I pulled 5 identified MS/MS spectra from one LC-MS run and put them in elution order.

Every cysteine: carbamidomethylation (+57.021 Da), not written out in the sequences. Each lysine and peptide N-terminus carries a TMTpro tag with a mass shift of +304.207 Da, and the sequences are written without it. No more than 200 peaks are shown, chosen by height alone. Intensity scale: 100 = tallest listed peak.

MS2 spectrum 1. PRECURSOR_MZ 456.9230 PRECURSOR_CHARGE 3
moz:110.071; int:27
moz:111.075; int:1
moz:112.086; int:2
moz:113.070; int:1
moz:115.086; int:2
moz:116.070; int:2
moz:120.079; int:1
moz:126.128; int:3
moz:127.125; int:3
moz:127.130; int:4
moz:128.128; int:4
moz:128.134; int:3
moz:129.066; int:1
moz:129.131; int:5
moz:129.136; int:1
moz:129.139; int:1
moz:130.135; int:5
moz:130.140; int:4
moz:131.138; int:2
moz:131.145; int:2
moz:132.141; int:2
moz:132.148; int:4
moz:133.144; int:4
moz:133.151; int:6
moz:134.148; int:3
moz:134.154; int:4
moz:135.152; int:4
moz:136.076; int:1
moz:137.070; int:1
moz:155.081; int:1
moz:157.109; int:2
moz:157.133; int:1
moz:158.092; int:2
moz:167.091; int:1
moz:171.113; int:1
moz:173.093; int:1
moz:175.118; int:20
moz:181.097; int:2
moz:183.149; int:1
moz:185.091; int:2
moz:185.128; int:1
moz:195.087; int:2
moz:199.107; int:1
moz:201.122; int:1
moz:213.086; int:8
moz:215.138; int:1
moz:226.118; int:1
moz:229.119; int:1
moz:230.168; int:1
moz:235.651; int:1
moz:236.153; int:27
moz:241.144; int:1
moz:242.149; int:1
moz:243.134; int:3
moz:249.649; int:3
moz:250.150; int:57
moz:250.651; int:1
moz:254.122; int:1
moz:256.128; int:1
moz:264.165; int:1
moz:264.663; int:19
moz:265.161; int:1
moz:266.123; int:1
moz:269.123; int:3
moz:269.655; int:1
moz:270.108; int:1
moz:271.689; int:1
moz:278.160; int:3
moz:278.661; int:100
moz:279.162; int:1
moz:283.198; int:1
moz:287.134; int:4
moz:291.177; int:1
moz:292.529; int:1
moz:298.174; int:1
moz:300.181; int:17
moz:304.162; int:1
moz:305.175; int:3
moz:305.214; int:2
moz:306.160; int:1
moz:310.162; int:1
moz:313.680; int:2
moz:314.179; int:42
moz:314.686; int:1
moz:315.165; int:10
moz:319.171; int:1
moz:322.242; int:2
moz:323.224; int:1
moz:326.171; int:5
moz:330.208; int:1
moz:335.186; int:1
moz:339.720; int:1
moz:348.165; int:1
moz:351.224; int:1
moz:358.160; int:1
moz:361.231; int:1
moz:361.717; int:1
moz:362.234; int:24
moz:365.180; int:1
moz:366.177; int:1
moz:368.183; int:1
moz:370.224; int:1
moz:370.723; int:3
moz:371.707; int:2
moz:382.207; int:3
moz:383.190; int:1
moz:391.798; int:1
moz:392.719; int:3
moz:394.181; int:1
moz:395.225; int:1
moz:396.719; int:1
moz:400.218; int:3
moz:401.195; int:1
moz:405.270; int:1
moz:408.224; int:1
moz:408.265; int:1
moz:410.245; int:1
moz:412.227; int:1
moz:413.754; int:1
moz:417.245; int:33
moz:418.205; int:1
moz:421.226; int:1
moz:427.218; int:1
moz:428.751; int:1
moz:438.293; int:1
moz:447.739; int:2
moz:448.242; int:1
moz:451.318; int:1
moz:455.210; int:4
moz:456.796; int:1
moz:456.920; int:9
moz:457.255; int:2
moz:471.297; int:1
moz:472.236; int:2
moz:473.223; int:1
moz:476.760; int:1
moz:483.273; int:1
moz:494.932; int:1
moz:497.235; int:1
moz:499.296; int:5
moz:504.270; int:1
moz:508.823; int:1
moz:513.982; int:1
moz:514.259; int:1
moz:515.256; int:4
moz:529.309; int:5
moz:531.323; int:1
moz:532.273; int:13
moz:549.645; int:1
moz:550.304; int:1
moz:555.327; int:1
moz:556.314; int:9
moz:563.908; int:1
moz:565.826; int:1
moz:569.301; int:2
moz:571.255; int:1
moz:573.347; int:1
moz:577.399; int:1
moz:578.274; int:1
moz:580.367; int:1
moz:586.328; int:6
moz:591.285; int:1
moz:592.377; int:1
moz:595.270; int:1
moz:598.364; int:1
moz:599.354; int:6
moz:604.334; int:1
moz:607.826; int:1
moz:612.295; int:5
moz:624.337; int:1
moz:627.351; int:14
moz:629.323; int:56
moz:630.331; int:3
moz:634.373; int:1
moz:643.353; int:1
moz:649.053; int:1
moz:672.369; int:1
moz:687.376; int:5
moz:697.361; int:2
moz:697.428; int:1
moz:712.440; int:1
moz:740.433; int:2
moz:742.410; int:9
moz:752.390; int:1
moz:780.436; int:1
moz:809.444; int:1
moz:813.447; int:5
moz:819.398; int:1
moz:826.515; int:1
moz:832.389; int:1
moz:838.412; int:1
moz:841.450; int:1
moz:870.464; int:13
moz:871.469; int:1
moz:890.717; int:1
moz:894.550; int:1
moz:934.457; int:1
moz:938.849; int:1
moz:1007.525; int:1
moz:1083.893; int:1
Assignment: GHGALPDLER
Assignment confidence: 99%
Explained intensity: 76%
Stretches of unproven order: none
Peak identities: 278.661 = b3(2+) | 250.150 = b2(2+) | 629.323 = y5 | 314.179 = b4(2+) | 417.245 = y3 | 110.071 = immonium H | 362.234 = b1 | 175.118 = y1 | 627.351 = b4 | 870.464 = y8 | 532.273 = y4 | 315.165 = y5(2+) | 456.920 = precursor(3+) | 742.410 = y6 | 556.314 = b3 | 213.086 = PD internal | 599.354 = a4 | 133.151 = reporter ion | 612.295 = y5-17 | 813.447 = y7 | 130.135 = reporter ion | 129.131 = reporter ion | 326.171 = LPD internal | 499.296 = b2 | 133.144 = reporter ion | 134.154 = reporter ion | 128.128 = reporter ion | 127.130 = reporter ion | 455.210 = PDLE internal | 130.140 = reporter ion | 135.152 = reporter ion | 287.134 = y2-17 | 132.148 = reporter ion | 243.134 = LE internal | 127.125 = reporter ion | 305.175 = b4-18(2+) | 400.218 = y3-17 | 134.148 = reporter ion | 128.134 = reporter ion | 126.128 = reporter ion | 370.723 = b5(2+) | 630.331 = y5 isotope | 132.141 = reporter ion | 185.091 = PD-28 internal | 195.087 = HG internal | 131.138 = reporter ion | 740.433 = b5 | 457.255 = precursor(3+) isotope | 131.145 = reporter ion | 305.214 = whole tag | 371.707 = y6(2+) | 157.109 = y1-18 | 158.092 = y1-17 | 112.086 = immonium R-17 | 167.091 = HG-28 internal | 269.655 = b3-18(2+) | 129.139 = reporter ion | 215.138 = LE-28 internal | 471.297 = a2 | 306.160 = y5-18(2+) | 129.066 = GA internal | 241.144 = b2-18(2+) | 201.122 = DL-28 internal | 304.162 = y2 | 250.651 = b2(2+) isotope | 514.259 = y4-18 | 358.160 = DLE internal | 1007.525 = y9 | 229.119 = DL internal | 476.760 = b7(2+) | 361.717 = b5-18(2+) | 242.149 = GAL internal | 157.133 = AL-28 internal | 111.075 = immonium H isotope | 410.245 = b6-18(2+) | 185.128 = AL internal | 504.270 = y9(2+) | 129.136 = reporter ion | 712.440 = a5 | 871.469 = y8 isotope | 279.162 = b3(2+) isotope | 427.218 = y8-17(2+) | 266.123 = HGA internal

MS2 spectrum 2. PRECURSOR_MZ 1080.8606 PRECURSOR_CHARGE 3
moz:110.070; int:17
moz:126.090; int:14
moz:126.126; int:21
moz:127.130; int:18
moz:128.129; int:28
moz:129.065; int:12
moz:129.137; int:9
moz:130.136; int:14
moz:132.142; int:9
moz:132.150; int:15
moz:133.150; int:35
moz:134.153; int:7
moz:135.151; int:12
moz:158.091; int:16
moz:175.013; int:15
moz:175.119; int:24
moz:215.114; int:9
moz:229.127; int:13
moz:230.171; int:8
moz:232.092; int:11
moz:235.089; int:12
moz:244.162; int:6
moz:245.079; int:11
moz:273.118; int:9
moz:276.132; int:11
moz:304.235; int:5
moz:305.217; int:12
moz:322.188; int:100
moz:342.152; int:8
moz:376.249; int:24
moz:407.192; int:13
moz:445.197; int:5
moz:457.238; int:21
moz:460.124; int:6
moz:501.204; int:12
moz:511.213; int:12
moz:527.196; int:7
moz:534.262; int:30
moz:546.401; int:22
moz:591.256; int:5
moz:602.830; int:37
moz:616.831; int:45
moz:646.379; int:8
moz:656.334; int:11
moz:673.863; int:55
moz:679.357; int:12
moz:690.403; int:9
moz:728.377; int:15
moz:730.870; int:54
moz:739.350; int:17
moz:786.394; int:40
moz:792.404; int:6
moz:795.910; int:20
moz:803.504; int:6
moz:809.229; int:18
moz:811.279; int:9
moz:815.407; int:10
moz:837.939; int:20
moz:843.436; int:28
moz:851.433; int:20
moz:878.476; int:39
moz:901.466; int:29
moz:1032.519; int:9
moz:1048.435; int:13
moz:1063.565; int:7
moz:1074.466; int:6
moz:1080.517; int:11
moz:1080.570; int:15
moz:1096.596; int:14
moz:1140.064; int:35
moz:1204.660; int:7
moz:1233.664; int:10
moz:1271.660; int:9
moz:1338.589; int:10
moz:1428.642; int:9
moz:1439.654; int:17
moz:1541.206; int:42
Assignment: GQVTLYEHNNELVTGSSYESPPPDFR
Assignment confidence: 90%
Explained intensity: 55%
Stretches of unproven order: G1-T4, Y6-H8, E11-V13, G15-E19, P23-D24
Peak identities: 322.188 = y2 | 673.863 = b9(2+) | 730.870 = b10(2+) | 616.831 = b8(2+) | 786.394 = b11-18(2+) | 133.150 = reporter ion | 1140.064 = b18-18(2+) | 534.262 = y4 | 901.466 = b13(2+) | 128.129 = reporter ion | 843.436 = b12-17(2+) | 175.119 = y1 | 126.126 = reporter ion | 127.130 = reporter ion | 110.070 = immonium H | 1439.654 = y13 | 158.091 = y1-17 | 728.377 = y6 | 132.150 = reporter ion | 130.136 = reporter ion | 407.192 = PPPD internal | 305.217 = whole tag | 135.151 = reporter ion | 232.092 = GSS internal | 1338.589 = y12 | 815.407 = y7 | 132.142 = reporter ion | 129.137 = reporter ion | 690.403 = b4 | 134.153 = reporter ion | 803.504 = b5

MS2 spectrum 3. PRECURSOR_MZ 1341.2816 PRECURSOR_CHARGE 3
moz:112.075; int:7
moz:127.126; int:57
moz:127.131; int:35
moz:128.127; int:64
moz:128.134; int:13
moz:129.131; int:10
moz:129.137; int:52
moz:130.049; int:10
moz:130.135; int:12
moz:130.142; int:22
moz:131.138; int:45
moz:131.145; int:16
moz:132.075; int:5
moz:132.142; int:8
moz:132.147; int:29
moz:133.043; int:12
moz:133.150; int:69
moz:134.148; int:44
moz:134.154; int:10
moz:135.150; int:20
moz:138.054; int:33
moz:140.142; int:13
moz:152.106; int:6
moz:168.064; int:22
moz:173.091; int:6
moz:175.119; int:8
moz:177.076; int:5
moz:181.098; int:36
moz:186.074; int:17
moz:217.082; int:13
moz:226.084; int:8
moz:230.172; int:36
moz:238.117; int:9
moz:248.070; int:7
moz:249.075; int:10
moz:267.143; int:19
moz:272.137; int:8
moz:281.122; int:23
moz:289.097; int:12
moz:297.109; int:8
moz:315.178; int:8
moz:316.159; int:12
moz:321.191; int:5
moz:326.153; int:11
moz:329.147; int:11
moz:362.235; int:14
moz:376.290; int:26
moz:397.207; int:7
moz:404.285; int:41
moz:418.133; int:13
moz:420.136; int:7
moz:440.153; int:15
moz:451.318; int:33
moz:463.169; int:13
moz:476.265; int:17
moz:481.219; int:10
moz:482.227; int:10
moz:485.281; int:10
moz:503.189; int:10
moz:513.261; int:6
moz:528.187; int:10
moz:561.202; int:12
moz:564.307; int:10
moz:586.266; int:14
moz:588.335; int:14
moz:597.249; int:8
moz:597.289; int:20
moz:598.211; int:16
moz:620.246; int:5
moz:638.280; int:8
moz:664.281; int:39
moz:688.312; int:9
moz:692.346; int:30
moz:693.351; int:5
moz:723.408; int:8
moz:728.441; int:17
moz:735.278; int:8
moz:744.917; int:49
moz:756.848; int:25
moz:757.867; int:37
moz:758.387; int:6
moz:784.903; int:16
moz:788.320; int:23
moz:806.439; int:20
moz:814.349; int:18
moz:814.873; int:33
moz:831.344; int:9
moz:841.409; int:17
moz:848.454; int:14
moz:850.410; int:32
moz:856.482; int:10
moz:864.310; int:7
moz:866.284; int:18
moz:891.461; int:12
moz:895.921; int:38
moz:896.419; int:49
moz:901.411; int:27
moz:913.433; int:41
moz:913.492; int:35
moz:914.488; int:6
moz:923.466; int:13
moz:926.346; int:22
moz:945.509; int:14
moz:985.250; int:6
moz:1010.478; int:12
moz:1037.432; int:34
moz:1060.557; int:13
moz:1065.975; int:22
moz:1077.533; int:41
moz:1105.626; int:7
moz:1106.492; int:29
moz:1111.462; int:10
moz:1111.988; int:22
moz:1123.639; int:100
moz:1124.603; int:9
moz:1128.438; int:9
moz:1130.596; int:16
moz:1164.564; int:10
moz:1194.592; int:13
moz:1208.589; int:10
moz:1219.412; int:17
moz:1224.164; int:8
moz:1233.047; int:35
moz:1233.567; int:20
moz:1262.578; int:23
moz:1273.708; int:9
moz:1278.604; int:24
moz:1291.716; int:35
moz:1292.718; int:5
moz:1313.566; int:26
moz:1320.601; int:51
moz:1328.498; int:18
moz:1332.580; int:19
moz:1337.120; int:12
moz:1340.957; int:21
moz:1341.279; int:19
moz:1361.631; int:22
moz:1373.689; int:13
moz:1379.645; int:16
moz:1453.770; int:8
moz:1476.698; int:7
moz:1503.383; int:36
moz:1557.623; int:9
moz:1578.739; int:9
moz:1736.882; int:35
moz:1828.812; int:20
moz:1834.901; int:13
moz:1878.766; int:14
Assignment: VCELDENNTPM[+15.9949]CVCQDPTSCPAPIGEFEK
Assignment confidence: 90%
Explained intensity: 37%
Stretches of unproven order: E3-L4, D5-N7, M11-D16, P17-C20, P21-A22, P23-I24, E26-E28
Peak identities: 1123.639 = y7 | 133.150 = reporter ion | 128.127 = reporter ion | 127.126 = reporter ion | 129.137 = reporter ion | 131.138 = reporter ion | 134.148 = reporter ion | 404.285 = b1 | 1736.882 = y13 | 127.131 = reporter ion | 913.492 = y5 | 1291.716 = y9 | 451.318 = y1 | 132.147 = reporter ion | 376.290 = a1 | 1313.566 = y20-17(2+) | 1278.604 = b8 | 1361.631 = b9-18 | 130.142 = reporter ion | 135.150 = reporter ion | 806.439 = b4 | 1341.279 = precursor(3+) | 131.145 = reporter ion | 1379.645 = b9 | 128.134 = reporter ion | 1834.901 = y14-17 | 133.043 = immonium C(cam) | 130.135 = reporter ion | 1164.564 = b7 | 564.307 = b2 | 856.482 = y4 | 503.189 = VCQD internal | 134.154 = reporter ion | 129.131 = reporter ion | 1273.708 = y9-18 | 132.142 = reporter ion | 1476.698 = b10 | 397.207 = PIGE internal | 1105.626 = y7-18 | 420.136 = CVC internal | 914.488 = y5 isotope | 1292.718 = y9 isotope

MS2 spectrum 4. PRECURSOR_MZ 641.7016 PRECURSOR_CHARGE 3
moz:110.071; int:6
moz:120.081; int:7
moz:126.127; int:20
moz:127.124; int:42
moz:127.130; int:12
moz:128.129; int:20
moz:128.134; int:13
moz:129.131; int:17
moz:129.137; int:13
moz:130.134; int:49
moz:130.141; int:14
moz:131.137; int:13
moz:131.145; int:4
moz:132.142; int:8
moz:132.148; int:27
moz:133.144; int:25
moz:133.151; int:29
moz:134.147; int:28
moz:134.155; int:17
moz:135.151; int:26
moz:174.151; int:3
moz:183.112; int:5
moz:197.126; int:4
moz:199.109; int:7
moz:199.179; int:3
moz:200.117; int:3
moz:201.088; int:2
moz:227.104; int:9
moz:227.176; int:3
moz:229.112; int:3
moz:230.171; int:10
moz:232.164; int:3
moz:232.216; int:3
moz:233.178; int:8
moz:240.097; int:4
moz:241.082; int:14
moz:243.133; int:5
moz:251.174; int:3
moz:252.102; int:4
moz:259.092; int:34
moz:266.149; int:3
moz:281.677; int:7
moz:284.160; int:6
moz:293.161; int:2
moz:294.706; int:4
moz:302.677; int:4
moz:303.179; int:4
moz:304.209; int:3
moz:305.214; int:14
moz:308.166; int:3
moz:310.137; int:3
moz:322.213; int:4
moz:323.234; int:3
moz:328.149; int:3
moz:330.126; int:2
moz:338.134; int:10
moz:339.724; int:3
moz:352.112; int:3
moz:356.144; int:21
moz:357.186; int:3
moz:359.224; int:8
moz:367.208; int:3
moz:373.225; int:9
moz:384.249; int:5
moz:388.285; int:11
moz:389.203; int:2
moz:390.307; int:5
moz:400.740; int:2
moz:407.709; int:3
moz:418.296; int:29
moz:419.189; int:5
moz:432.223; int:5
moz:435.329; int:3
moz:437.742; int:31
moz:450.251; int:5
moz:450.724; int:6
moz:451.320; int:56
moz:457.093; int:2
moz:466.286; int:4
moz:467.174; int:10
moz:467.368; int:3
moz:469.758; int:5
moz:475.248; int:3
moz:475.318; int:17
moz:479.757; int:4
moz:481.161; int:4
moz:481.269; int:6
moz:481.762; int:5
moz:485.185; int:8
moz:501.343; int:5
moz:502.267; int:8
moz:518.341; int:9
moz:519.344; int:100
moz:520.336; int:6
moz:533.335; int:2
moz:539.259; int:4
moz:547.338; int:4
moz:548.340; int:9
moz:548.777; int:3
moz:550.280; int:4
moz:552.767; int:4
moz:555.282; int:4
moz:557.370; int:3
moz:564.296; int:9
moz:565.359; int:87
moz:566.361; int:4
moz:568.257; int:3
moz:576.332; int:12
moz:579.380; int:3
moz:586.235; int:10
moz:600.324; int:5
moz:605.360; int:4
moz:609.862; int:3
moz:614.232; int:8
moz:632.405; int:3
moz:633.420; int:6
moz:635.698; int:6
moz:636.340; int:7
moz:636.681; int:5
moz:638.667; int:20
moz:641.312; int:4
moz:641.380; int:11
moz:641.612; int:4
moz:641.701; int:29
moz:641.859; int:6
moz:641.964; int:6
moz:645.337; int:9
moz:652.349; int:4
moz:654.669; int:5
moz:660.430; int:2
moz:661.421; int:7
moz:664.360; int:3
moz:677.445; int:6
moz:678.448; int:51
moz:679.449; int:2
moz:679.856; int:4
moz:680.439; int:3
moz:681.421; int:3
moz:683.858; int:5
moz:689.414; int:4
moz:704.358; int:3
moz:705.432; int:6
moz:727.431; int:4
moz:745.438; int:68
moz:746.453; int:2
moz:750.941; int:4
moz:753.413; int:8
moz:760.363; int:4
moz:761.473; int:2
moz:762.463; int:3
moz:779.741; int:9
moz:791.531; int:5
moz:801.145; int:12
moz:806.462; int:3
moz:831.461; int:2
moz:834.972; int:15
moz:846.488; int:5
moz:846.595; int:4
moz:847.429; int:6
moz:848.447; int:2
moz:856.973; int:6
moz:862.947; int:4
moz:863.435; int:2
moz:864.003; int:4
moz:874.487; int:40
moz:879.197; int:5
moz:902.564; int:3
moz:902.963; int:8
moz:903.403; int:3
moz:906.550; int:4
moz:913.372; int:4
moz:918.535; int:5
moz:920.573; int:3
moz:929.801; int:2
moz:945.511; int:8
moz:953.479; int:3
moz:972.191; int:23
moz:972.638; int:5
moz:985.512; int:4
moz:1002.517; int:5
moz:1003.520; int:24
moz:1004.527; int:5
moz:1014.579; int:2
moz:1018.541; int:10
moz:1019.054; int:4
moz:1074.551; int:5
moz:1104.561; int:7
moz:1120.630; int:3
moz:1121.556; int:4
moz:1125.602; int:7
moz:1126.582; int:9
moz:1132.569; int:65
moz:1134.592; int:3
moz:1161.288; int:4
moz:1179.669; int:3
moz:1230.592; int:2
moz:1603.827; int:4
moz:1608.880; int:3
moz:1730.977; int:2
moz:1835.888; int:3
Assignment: LTPEEEEILNK
Assignment confidence: 99%
Explained intensity: 61%
Stretches of unproven order: P3-E4
Peak identities: 519.344 = b2 | 565.359 = y2 | 745.438 = b4 | 1132.569 = b7 | 451.320 = y1 | 678.448 = y3 | 130.134 = reporter ion | 127.124 = reporter ion | 874.487 = b5 | 259.092 = EE internal | 641.701 = precursor(3+) | 133.151 = reporter ion | 418.296 = b1 | 134.147 = reporter ion | 132.148 = reporter ion | 135.151 = reporter ion | 133.144 = reporter ion | 1003.520 = b6 | 356.144 = PEE internal | 128.129 = reporter ion | 126.127 = reporter ion | 129.131 = reporter ion | 134.155 = reporter ion | 241.082 = EE-18 internal | 130.141 = reporter ion | 305.214 = whole tag | 131.137 = reporter ion | 129.137 = reporter ion | 128.134 = reporter ion | 127.130 = reporter ion | 338.134 = PEE-18 internal | 548.340 = y2-17 | 645.337 = y8-18(2+) | 227.104 = PE internal | 485.185 = PEEE internal | 753.413 = y10(2+) | 132.142 = reporter ion | 614.232 = PEEEE internal | 199.109 = TP internal | 661.421 = y3-17 | 635.698 = precursor-18(3+) | 791.531 = y4 | 243.133 = EI internal | 501.343 = b2-18 | 390.307 = a1 | 1004.527 = b6 isotope | 846.488 = a5 | 566.361 = y2 isotope | 131.145 = reporter ion | 727.431 = b4-18 | 985.512 = b6-18 | 199.179 = IL-28 internal | 920.573 = y5 | 339.724 = y3(2+) | 227.176 = IL internal | 328.149 = TPE internal | 902.564 = y5-18 | 679.449 = y3 isotope

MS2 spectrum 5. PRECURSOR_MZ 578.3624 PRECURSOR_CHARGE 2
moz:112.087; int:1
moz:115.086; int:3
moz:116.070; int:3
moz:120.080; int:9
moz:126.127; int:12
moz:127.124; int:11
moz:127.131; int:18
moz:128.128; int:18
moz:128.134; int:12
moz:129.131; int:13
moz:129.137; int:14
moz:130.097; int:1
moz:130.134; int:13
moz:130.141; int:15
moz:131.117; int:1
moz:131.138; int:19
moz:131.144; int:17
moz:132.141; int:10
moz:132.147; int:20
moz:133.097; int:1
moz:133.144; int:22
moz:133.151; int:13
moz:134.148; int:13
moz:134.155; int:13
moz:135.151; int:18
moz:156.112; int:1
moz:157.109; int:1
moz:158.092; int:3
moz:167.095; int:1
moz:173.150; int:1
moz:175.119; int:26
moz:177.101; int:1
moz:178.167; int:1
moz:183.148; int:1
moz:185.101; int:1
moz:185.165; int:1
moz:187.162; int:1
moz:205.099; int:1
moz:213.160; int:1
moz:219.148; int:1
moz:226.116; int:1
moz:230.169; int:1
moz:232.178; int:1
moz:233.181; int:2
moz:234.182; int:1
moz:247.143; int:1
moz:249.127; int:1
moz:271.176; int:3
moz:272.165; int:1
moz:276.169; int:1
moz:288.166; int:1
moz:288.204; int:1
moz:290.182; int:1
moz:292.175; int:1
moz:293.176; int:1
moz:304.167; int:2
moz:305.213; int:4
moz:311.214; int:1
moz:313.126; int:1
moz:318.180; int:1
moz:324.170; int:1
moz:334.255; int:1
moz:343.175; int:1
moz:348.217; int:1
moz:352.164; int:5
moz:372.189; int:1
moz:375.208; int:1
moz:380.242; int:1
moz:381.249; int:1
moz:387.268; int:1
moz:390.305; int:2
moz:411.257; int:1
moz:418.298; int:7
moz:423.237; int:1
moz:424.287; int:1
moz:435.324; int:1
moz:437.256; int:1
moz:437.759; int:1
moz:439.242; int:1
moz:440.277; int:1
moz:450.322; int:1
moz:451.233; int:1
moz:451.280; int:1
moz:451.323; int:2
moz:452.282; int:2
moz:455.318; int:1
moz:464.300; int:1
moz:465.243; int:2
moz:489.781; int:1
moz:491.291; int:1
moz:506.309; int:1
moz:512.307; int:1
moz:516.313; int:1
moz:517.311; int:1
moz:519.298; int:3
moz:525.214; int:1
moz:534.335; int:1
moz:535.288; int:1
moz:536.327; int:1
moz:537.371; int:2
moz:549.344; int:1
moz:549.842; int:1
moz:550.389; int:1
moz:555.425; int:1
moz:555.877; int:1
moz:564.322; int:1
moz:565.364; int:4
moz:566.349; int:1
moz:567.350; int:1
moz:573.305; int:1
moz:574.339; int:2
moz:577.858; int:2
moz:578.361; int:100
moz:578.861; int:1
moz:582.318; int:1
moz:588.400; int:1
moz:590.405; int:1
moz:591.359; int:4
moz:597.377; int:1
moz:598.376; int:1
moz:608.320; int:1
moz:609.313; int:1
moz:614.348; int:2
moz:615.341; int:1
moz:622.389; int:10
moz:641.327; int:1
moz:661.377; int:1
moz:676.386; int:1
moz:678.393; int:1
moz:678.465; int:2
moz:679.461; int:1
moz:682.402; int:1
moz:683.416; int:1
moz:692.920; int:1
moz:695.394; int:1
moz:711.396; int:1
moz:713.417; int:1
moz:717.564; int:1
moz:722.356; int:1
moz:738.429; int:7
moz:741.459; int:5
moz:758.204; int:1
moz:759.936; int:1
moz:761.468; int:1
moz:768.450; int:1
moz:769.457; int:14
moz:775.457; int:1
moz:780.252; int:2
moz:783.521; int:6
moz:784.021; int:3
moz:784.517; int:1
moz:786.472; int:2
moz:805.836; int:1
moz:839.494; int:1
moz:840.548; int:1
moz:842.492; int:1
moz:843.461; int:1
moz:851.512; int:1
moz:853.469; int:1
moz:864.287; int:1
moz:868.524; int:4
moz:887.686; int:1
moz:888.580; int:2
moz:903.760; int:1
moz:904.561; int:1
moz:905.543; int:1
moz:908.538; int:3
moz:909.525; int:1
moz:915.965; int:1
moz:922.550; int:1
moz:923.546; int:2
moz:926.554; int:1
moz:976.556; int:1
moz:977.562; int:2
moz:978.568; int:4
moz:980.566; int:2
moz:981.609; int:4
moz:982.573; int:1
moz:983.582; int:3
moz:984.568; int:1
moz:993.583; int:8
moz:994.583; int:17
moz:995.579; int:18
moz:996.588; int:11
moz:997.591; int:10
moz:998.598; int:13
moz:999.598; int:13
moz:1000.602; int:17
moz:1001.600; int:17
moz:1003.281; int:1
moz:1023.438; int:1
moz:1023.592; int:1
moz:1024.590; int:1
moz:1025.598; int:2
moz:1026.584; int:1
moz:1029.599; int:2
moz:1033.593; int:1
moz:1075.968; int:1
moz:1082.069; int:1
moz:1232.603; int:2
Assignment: LFGFVLR
Assignment confidence: 99%
Explained intensity: 64%
Stretches of unproven order: none
Peak identities: 578.361 = precursor(2+) | 175.119 = y1 | 133.144 = reporter ion | 132.147 = reporter ion | 131.138 = reporter ion | 128.128 = reporter ion | 135.151 = reporter ion | 127.131 = reporter ion | 131.144 = reporter ion | 130.141 = reporter ion | 129.137 = reporter ion | 769.457 = b4 | 134.148 = reporter ion | 133.151 = reporter ion | 134.155 = reporter ion | 129.131 = reporter ion | 130.134 = reporter ion | 126.127 = reporter ion | 128.134 = reporter ion | 127.124 = reporter ion | 622.389 = b3 | 132.141 = reporter ion | 120.080 = immonium F | 418.298 = b1 | 738.429 = y6 | 352.164 = FGF internal | 741.459 = a4 | 868.524 = b5 | 565.364 = b2 | 981.609 = b6 | 305.213 = whole tag | 591.359 = y5 | 271.176 = y2-17 | 158.092 = y1-17 | 390.305 = a1 | 304.167 = GFV internal | 537.371 = a2 | 574.339 = y5-17 | 288.204 = y2 | 112.087 = immonium R-17 | 534.335 = y4 | 451.233 = FGFV internal | 517.311 = y4-17 | 157.109 = y1-18 | 578.861 = precursor(2+) isotope | 387.268 = y3

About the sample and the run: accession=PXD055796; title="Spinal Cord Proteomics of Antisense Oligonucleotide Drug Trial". This one is from Homo sapiens. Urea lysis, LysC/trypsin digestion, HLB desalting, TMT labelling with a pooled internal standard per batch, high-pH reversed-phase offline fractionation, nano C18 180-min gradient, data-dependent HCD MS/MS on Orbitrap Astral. enzyme=trypsin. Acquisition details: instrument Orbitrap Astral, fragmentation HCD.